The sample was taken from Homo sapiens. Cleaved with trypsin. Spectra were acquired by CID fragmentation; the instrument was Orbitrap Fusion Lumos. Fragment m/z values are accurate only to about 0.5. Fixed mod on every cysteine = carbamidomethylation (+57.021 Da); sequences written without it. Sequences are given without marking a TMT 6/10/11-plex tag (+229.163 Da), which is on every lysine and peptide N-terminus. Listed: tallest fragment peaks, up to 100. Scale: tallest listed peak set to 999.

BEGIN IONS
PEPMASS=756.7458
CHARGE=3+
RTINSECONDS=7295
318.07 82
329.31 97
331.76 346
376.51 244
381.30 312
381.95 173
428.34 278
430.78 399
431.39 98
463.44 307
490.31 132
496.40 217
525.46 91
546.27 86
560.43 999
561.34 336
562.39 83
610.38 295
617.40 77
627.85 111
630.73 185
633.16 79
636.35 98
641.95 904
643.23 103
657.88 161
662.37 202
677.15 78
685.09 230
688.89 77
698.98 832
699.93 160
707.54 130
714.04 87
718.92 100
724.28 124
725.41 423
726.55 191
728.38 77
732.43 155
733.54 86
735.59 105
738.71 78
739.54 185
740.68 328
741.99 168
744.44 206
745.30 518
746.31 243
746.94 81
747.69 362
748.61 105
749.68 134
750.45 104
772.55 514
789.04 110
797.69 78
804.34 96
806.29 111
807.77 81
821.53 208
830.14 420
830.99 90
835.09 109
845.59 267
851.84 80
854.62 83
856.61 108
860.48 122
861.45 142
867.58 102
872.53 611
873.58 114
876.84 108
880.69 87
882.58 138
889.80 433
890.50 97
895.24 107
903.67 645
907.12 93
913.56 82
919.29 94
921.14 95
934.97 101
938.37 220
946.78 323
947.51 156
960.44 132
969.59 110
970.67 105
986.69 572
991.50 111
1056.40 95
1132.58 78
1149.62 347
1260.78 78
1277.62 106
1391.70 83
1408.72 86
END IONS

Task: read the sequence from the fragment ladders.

The precursor has m/z 756.7458 and charge 3+, which gives a neutral mass of 2267.216 Da.

Series: y; read from: C-terminus; start: water plus a proton (19.018):
y2 463.44: +444.42 = possibly K(+229.16) + S
y3 610.38: +146.94 = F
y4 725.41: +115.03 = D
y5 872.53: +147.12 = F
y6 986.69: +114.16 = N
y7 1149.62: +162.93 = Y
y8 1277.62: +128.00 = Q
y9 1408.72: +131.10 = M
Remaining mass between the last y ion and MH+: 859.50 = a stretch of undetermined residues

b series (read from the N-terminus; start 1.007, a proton):
b1 329.31: +328.30 = V with the terminal +229.16
b2 428.34: +99.03 = V
b3 525.46: +97.12 = P
b4 662.37: +136.91 = H

Given the precursor mass, the b ion at 662.37 and the y ion at 1408.72 break bonds that are 198.14 apart: possibly P + T, or V + V

That gives VVPH{198.14}MQYNFDF{444.42}; these steps do not settle the rest.

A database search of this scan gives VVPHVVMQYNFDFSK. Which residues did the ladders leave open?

- VV: calculated 198.137, observed 198.14
- SK[TMT6plex]: calculated 444.290, observed 444.42
Whole peptide: calculated 2267.218 Da, measured 2267.216.

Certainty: almost certain
Peak labels:
| m/z | ion |
|---|---|
| 463.44 | y2 |
| 610.38 | y3 |
| 725.41 | y4 |
| 872.53 | y5 |
| 986.69 | y6 |
| 1149.62 | y7 |
| 1277.62 | y8 |
| 1408.72 | y9 |
| 921.14 | y13^2+ |
| 329.31 | b1 |
| 428.34 | b2 |
| 525.46 | b3 |
| 662.37 | b4 |
| 331.76 | b4^2+ |
| 381.30 | b5^2+ |
| 430.78 | b6^2+ |
| 496.40 | b7^2+ |
| 560.43 | b8^2+ |
| 641.95 | b9^2+ |
| 698.98 | b10^2+ |
| 772.55 | b11^2+ |
| 830.14 | b12^2+ |
| 903.67 | b13^2+ |
| 946.78 | b14^2+ |
| 1132.58 | y7-NH3 |
| 1260.78 | y8-NH3 |
| 1391.70 | y9-NH3 |
| 633.16 | b9-H2O^2+ |
| 726.55 | y4 13C |
| 873.58 | y5 13C |